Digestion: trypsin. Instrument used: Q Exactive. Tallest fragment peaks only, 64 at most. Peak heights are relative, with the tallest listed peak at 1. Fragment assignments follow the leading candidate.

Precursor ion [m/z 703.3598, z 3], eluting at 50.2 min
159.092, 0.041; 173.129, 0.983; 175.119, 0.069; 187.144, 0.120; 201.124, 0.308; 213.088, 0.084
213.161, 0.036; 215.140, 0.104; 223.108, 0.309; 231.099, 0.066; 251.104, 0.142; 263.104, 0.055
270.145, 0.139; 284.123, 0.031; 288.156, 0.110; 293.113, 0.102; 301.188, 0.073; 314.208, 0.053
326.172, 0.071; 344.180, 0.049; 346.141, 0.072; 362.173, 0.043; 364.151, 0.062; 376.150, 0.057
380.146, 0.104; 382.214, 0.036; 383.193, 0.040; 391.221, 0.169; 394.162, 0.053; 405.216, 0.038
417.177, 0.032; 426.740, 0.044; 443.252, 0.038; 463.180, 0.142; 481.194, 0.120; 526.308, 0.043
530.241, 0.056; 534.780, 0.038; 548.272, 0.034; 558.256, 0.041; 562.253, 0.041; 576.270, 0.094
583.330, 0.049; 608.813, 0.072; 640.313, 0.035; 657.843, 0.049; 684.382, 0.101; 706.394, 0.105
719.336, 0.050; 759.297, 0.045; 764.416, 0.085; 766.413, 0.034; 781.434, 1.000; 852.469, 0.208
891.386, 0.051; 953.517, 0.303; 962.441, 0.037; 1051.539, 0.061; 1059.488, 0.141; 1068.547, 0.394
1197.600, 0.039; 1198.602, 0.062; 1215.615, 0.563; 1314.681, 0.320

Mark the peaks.
173.129 a2, 175.119 y1, 187.144 internal TI-CO, 201.124 b2, 213.088 internal ET-H2O, 213.161 internal IV, 215.140 internal TI, 223.108 internal SY-CO, 231.099 internal ET, 251.104 internal SY, 263.104 internal FD, 270.145 b3-H2O, 288.156 b3, 293.113 internal YE, 314.208 internal TIV, 326.172 internal ETI-H2O, 344.180 internal ETI, 346.141 internal FDT-H2O, 362.173 internal VFD, 364.151 internal FDT, 376.150 internal YET-H2O, 380.146 internal SYE, 382.214 y7-H2O^2+, 391.221 y7^2+, 394.162 internal YET, 426.740 y8^2+, 443.252 internal ETIV, 481.194 internal SYET, 526.308 y4, 534.780 y10^2+, 562.253 b5-H2O, 583.330 y5, 657.843 y12^2+, 684.382 y6, 764.416 y7-NH3, 781.434 y7, 852.469 y8, 953.517 y9, 1068.547 y10, 1197.600 y11-H2O, 1198.602 y11-NH3, 1215.615 y11, 1314.681 y12

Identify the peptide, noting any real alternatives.
  SLSYETIVFDTAPTGHTLR (confidence 99%)